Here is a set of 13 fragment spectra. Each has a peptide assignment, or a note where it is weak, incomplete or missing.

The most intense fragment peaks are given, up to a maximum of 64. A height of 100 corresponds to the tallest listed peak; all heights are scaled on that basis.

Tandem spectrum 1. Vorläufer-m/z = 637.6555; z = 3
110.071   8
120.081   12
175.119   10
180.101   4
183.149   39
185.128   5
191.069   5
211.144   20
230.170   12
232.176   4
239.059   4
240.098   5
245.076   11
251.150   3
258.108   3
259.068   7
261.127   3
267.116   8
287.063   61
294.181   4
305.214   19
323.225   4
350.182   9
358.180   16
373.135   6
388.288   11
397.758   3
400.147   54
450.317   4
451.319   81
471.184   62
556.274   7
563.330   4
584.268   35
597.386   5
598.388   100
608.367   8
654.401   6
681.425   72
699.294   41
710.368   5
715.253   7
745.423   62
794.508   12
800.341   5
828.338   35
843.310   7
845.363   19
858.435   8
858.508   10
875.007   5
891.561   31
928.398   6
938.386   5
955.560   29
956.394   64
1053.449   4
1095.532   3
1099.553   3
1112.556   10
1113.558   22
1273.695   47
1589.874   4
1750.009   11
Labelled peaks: y2 at 598.388, y1 at 451.319, y3-CH4SO at 681.425, b8 at 956.394, b4 at 471.184, y3 at 745.423, b2 at 287.063, b3 at 400.147, b6 at 699.294, internal-PL-CO at 183.149, b5 at 584.268, b7 at 828.338, y5-CH4SO at 891.561, y5 at 955.560, internal-PL at 211.144, cleaved tag at 305.214, internal-PLM[+15.9949] at 358.180, y4-CH4SO at 794.508, Imm-F at 120.081, internal-DE at 245.076, y4 at 858.508, Imm-H at 110.071, a2 at 259.068, a5 at 556.274, internal-DEQ at 373.135, a8 at 928.398, b8-H2O at 938.386, internal-LA at 185.128, internal-EQ-H2O at 240.098, a7 at 800.341, b9 at 1053.449, internal-HL at 251.150, internal-LM[+15.9949] at 261.127, internal-EQ at 258.108
ID: C[+45.9877]HLAIDEQPLM[+15.9949]FK[+304.2071]
Match probability: 90%
Close rivals: none

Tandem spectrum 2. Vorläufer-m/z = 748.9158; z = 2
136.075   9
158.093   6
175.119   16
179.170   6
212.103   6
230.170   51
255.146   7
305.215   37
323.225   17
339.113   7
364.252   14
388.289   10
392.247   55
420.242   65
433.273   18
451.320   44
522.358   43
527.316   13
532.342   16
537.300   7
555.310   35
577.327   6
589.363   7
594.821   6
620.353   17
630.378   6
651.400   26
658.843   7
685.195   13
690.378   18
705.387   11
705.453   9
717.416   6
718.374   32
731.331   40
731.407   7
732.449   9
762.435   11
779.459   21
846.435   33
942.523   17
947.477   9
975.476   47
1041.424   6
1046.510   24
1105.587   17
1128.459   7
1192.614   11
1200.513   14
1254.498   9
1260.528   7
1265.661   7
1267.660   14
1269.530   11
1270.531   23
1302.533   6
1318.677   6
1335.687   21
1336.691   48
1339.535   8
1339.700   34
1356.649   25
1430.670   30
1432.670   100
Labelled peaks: b1 at 392.247, b5 at 975.476, y1 at 451.320, y2 at 522.358, cleaved tag at 305.215, b2 at 555.310, b4 at 846.435, b3 at 718.374, y3 at 651.400, b6 at 1046.510, y4 at 779.459, a3 at 690.378, y5 at 942.523, y6 at 1105.587, a1 at 364.252, a2 at 527.316, y4-NH3 at 762.435, Imm-Y at 136.075, a5 at 947.477, b2-H2O at 537.300
ID: [TMTpro]-SYYQEAK[TMTpro]
Match probability: 99%
Close rivals: none

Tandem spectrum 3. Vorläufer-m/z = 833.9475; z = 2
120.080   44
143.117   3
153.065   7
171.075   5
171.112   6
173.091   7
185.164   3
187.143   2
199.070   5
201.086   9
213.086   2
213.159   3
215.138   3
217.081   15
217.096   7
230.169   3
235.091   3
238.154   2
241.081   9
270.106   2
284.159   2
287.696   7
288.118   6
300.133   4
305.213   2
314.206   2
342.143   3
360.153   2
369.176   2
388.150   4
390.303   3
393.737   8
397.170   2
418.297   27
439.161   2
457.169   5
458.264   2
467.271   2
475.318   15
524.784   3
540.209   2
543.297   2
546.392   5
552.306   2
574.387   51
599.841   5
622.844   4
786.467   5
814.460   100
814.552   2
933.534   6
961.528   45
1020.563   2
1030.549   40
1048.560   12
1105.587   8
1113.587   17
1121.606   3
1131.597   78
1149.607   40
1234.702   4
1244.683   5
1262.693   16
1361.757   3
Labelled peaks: b5 at 814.460, b8-H2O at 1131.597, b3 at 574.387, b6 at 961.528, Imm-F at 120.080, b7-H2O at 1030.549, b8 at 1149.607, b1 at 418.297, b9 at 1262.693, b2 at 475.318, y2-H2O at 217.081, b7 at 1048.560, internal-AE at 201.086, internal-E[Dehydrated]E at 241.081, internal-AE-CO at 173.091, y3-H2O at 288.118, internal-VA at 171.112, a6 at 933.534, a3 at 546.392, a5 at 786.467, b9-H2O at 1244.683, internal-E[Dehydrated]EF at 388.150, a9 at 1234.702, b10 at 1361.757, internal-TL at 215.138, a8 at 1121.606, y2 at 235.091, internal-LV at 213.159, a1 at 390.303, internal-VA-CO at 143.117, internal-LV-CO at 185.164, internal-TLV at 314.206, internal-E[Dehydrated]E-CO at 213.086, cleaved tag at 305.213, a7 at 1020.563, internal-TL-CO at 187.143, internal-GVE[Dehydrated]E at 397.170
ID: [TMTpro]-IGVE[Dehydrated]EFSTLVAES
Match probability: 45%
Close rivals: [TMTpro]-IGVEE[Dehydrated]FSTLVAES, probability 45%

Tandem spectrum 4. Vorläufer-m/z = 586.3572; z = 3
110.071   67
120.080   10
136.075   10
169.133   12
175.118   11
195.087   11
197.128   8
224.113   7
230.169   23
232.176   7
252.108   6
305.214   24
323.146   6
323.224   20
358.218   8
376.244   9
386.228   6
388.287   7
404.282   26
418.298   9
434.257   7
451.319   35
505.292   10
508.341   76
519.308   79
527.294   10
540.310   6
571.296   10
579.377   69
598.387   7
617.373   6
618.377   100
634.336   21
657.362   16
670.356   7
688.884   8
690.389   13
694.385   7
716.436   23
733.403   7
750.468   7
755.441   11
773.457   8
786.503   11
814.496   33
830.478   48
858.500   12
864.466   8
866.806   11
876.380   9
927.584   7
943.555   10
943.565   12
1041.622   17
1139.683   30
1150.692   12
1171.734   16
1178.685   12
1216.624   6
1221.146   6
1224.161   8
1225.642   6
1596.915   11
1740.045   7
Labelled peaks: b3 at 618.377, b2 at 519.308, y2 at 508.341, y3 at 579.377, Imm-H at 110.071, y6 at 830.478, y1 at 451.319, b5 at 814.496, y9 at 1139.683, b1 at 404.282, cleaved tag at 305.214, y4 at 716.436, b8 at 1041.622, b9 at 1178.685, y7 at 943.565, a9 at 1150.692, internal-VP-CO at 169.133, a5 at 786.503, internal-GH at 195.087, internal-VP at 197.128, y5 at 773.457, b6 at 927.584, internal-GGH at 252.108, internal-GGHA at 323.146
ID: [TMTpro]-VN[Deamidated]VPVIGGHAGK[TMTpro]
Match probability: 99%
Close rivals: none

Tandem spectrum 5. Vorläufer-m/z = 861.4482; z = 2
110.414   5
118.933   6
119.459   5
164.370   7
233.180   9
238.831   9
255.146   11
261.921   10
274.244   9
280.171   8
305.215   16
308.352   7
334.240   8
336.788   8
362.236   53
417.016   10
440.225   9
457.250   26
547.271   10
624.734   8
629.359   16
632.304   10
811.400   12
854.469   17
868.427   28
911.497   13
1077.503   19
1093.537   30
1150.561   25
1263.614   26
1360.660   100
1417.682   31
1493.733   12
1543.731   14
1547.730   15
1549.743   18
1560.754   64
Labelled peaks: y14 at 1360.660, b1 at 362.236, y11 at 1093.537, y9 at 868.427, y4 at 457.250, y13 at 1263.614, y12 at 1150.561, b6 at 854.469, b4 at 629.359, cleaved tag at 305.215, b7 at 911.497, y8 at 811.400, y2-NH3 at 255.146, y11++ at 547.271, y13++ at 632.304, y4-NH3 at 440.225, a1 at 334.240
ID: [TMTpro]-GPP[Oxidation]GPQGPAGEQGPR
Match probability: 75%
Close rivals: none

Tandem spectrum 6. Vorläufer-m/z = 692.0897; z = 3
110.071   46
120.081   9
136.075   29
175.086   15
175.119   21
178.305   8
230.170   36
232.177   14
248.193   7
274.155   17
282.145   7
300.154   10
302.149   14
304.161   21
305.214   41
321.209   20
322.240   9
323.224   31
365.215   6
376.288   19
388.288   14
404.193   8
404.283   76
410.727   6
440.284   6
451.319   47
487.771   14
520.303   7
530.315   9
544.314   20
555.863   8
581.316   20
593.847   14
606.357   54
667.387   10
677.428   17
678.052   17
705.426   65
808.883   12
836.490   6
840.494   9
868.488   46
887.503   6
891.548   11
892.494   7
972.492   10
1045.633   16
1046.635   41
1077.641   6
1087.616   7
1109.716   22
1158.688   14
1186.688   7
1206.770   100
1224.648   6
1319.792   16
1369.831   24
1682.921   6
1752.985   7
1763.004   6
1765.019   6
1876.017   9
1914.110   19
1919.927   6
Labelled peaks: y5 at 1206.770, b1 at 404.283, b3 at 705.426, b2 at 606.357, y1 at 451.319, b4 at 868.488, cleaved tag at 305.214, Imm-Y at 136.075, y6 at 1369.831, y4 at 1109.716, a1 at 376.288, a3 at 677.428, internal-W[Oxidation]V-CO at 274.155, internal-W[Oxidation]V at 302.149, a4 at 840.494
ID: [TMTpro]-VW[Oxidation]VYPPEK[TMTpro]K[TMTpro]
Match probability: 90%
Close rivals: none

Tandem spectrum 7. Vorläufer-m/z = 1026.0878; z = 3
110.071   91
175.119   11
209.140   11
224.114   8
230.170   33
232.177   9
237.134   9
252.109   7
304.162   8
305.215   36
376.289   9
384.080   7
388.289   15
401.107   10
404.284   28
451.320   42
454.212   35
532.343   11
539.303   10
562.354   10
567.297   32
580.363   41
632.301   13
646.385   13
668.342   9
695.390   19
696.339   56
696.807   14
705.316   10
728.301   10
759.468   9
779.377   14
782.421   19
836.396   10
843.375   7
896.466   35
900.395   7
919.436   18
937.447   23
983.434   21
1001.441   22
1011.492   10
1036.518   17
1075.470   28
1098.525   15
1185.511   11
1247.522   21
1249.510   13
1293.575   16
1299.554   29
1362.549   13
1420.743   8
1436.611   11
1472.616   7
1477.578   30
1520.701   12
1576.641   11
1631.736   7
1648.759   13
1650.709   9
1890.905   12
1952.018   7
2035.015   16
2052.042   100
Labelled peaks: Imm-H at 110.071, b3 at 696.339, y1 at 451.320, y2 at 580.363, cleaved tag at 305.215, y5 at 896.466, b1 at 454.212, b2 at 567.297, y10 at 1477.578, b9-CH4SO at 1299.554, b6-CH4SO at 937.447, b6 at 1001.441, b6-H2O at 983.434, y8 at 1247.522, y3 at 695.390, y4 at 782.421, b7-CH4SO at 1036.518, y7 at 1098.525, b4-CH4SO at 779.377, y9 at 1362.549, b8 at 1249.510, y11 at 1576.641, b8-CH4SO at 1185.511, b10-CH4SO at 1436.611, internal-HV-CO at 209.140, internal-C[+45.9877]NH at 401.107, y2-H2O at 562.354, a2 at 539.303, y6 at 1011.492, b5-CH4SO at 836.396, b12-CH4SO at 1650.709, a3 at 668.342, internal-HV at 237.134, internal-NH-CO at 224.114, internal-NH at 252.109, b4 at 843.375, b5 at 900.395
ID: [+304.2071]-C[+45.9877]IEM[+15.9949]GTVC[+45.9877]NHVDDC[+45.9877]SDNSDEK[+304.2071]
Match probability: 90%
Close rivals: none

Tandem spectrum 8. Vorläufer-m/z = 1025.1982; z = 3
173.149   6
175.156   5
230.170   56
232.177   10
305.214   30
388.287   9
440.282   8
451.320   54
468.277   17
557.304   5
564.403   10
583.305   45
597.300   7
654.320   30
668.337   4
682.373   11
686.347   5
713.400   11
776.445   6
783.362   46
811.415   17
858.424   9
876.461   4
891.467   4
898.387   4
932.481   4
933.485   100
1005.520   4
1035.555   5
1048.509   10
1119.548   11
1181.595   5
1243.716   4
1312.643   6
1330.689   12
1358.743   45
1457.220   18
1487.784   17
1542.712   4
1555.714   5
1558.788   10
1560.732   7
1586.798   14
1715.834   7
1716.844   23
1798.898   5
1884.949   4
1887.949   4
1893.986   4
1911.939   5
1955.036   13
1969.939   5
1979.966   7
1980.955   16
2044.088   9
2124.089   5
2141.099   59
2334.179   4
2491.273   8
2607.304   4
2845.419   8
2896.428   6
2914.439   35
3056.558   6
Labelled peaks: y5 at 933.485, b13 at 2141.099, y1 at 451.320, b6 at 1358.743, b2 at 583.305, cleaved tag at 305.214, internal-PVRDAN[+0.9840] at 654.320, b4 at 811.415, b1 at 468.277, b7 at 1487.784, y11 at 1586.798, b11 at 1955.036, y7 at 1119.548, y3 at 713.400, b3 at 682.373, y6 at 1048.509, y2 at 564.403, y12++ at 858.424, y16 at 2491.273, a1 at 440.282, y12 at 1715.834, internal-DVEK[+304.2071] at 776.445, b13-NH3 at 2124.089, y4 at 876.461, b5 at 1243.716
ID: [+304.2071]-YDVEK[+304.2071]DEPVRDAN[+0.9840]GYC[+45.9877]IK[+304.2071]
Match probability: 90%
Close rivals: none

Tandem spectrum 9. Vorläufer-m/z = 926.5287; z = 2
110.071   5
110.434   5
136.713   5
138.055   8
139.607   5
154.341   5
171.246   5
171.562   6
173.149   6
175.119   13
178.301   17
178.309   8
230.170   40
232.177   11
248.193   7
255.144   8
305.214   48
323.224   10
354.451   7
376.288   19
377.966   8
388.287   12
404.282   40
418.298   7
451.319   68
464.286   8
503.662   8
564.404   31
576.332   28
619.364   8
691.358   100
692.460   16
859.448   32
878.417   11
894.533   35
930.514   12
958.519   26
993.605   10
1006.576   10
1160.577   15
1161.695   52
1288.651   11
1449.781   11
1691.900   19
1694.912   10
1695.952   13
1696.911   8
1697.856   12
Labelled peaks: b4 at 691.358, y1 at 451.319, y7 at 1161.695, cleaved tag at 305.214, b1 at 404.282, y4 at 894.533, b6 at 859.448, y2 at 564.404, b3 at 576.332, b7 at 958.519, a1 at 376.288, y3 at 692.460, b9 at 1288.651, y5 at 993.605
ID: [TMTpro]-VGDDPAVW[Oxidation]QLK[TMTpro]
Match probability: 90%
Close rivals: none

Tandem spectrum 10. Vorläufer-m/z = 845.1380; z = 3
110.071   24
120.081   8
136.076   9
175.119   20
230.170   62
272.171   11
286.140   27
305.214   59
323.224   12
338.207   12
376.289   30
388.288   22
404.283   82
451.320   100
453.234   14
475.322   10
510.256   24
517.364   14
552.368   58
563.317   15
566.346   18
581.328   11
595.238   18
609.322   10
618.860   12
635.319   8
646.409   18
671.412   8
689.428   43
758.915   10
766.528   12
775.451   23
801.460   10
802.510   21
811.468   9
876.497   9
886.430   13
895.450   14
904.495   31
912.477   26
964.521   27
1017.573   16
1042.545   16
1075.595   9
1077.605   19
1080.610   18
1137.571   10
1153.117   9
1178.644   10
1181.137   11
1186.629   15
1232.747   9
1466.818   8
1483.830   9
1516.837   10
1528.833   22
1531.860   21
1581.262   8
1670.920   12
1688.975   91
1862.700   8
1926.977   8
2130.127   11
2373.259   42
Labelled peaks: y1 at 451.320, b1 at 404.283, cleaved tag at 305.214, b5 at 904.495, a1 at 376.289, y4 at 912.477, b4 at 775.451, y2 at 566.346, b3 at 646.409, b6 at 1017.573, y4-NH3 at 895.450, b2 at 517.364, y12 at 2130.127, y7++ at 758.915, y7 at 1516.837, b9++ at 811.468, a5 at 876.497
ID: [TMTpro]-VLEEELGK[TMTpro]DW[Dioxidation]QDK[TMTpro]
Match probability: 90%
Close rivals: none

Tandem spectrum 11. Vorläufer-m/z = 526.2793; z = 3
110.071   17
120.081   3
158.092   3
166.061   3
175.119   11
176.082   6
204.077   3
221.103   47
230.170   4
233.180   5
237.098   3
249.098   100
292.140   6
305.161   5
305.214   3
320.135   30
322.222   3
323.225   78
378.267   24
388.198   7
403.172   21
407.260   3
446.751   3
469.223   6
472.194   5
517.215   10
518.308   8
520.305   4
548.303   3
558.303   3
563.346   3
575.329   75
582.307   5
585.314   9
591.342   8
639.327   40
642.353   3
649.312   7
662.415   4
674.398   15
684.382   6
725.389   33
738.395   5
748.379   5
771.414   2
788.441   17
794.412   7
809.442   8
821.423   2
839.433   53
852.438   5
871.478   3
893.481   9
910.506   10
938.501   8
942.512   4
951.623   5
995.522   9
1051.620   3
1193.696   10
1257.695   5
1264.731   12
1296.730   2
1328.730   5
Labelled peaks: y5-CH4SO at 575.329, b5 at 839.433, y5 at 639.327, b4 at 725.389, y7-CH4SO at 788.441, Imm-H at 110.071, y6-CH4SO at 674.398, y1 at 175.119, a6 at 910.506, b7 at 995.522, b6 at 938.501, y4-CH4SO at 518.308, y3 at 469.223, y2-NH3 at 305.161, y6 at 738.395, y4 at 582.307, y7 at 852.438, cleaved tag at 305.214, y1-NH3 at 158.092, Imm-F at 120.081, b5-H2O at 821.423
ID: [TMTpro]-Q[Ammonia-loss]HATNVGIM[Oxidation]FR
Match probability: 60%
Close rivals: none

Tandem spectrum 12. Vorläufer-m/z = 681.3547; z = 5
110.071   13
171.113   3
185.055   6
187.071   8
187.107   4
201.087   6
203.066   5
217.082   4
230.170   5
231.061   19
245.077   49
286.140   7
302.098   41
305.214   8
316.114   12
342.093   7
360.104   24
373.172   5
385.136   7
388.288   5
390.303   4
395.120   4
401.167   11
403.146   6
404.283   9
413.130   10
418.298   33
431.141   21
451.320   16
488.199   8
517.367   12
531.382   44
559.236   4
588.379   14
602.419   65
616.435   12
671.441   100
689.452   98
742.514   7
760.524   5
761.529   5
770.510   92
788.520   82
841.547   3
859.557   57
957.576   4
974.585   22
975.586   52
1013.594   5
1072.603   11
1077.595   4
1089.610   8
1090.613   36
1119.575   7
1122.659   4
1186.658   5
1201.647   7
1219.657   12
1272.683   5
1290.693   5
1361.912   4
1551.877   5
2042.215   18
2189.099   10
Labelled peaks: y1 at 451.320, y2 at 588.379, Imm-H at 110.071, b2 at 517.367, b3 at 616.435, y12 at 2189.099, b1 at 404.283, cleaved tag at 305.214, y6 at 1119.575, b8-CH4SO at 1013.594, y7 at 1551.877, b8 at 1077.595
ID: [+304.2071]-VLVM[+15.9949]EGAGHPC[+45.9877]YLDK[+304.2071]PDEW[+3.9949]HK[+304.2071]
Match probability: 35%
Close rivals: none

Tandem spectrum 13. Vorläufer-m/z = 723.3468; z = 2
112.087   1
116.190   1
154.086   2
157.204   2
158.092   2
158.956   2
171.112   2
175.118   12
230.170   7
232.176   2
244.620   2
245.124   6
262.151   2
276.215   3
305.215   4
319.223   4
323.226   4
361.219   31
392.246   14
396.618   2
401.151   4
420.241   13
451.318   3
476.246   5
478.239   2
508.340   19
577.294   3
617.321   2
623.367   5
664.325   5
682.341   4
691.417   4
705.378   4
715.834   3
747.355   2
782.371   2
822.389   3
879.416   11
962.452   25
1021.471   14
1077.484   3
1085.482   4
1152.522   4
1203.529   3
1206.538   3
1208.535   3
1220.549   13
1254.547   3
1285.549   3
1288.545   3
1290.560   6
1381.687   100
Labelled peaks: y3 at 361.219, y10-CH4SO at 962.452, b8-CH4SO at 1021.471, a1 at 392.246, b1 at 420.241, y1 at 175.118, y9 at 879.416, y2-NH3 at 245.124, y6 at 664.325, y4 at 476.246, b8 at 1085.482, cleaved tag at 305.215, y5 at 577.294, y8 at 822.389, b5 at 782.371, b4-CH4SO at 617.321, y2 at 262.151, y1-NH3 at 158.092, Imm-R-NH3 at 112.087
ID: [TMTpro]-DM[Oxidation]GGTSTDVSR
Match probability: 99%
Close rivals: none

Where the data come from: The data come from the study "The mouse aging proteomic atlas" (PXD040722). Species of origin: Mus musculus. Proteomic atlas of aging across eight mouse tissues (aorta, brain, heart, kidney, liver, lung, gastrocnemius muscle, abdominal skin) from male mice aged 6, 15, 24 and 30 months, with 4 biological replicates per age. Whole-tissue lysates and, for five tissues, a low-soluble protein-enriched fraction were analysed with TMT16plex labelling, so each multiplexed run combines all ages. The digestion used trypsin. MS instrument: Orbitrap Fusion Lumos.